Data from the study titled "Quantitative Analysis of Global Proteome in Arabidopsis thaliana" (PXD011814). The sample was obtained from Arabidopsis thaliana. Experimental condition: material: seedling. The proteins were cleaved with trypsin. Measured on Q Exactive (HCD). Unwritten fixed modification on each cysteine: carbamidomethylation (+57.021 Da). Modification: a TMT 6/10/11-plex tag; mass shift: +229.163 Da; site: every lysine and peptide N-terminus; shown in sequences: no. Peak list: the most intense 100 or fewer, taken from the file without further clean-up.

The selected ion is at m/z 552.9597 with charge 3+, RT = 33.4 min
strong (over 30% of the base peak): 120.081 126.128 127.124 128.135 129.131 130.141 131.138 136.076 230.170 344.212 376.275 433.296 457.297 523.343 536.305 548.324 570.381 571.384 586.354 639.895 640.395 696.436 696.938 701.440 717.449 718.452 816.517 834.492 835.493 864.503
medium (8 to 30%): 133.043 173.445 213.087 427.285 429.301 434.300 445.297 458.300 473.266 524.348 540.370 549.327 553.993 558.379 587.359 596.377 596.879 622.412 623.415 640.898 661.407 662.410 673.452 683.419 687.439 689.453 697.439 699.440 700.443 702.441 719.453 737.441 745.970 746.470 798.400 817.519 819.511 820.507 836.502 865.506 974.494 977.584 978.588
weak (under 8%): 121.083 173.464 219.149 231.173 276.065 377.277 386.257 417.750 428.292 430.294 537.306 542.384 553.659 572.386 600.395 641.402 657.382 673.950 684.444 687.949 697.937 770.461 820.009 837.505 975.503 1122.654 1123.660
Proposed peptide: GWLLCDFCK
P(correct): 99%
Also possible: nothing close
Molecular formula: C70[13C]8H119N15[15N]2O18S2
Theoretical neutral mass: 1655.8570 Da
Mass error: +0.2 ppm
Intensity explained: 27%
Cleavages seen: 7 of 8
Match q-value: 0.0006
Observed mass: 1655.857 Da
Annotated peaks: 120.081 immonium F | 121.083 immonium F iso1 | 126.128 reporter ion | 127.124 reporter ion | 128.135 reporter ion | 129.131 reporter ion | 130.141 reporter ion | 131.138 reporter ion | 133.043 immonium C(cam) | 230.170 cleaved tag | 231.173 cleaved tag iso1 | 376.275 y1 | 377.277 y1 iso1 | 473.266 b2 | 536.305 y2 | 537.306 y2 iso1 | 586.354 b3 | 587.359 b3 iso1 | 699.440 b4 | 700.443 b4 iso1 | 798.400 y4 | 974.494 b6 | 975.503 b6 iso1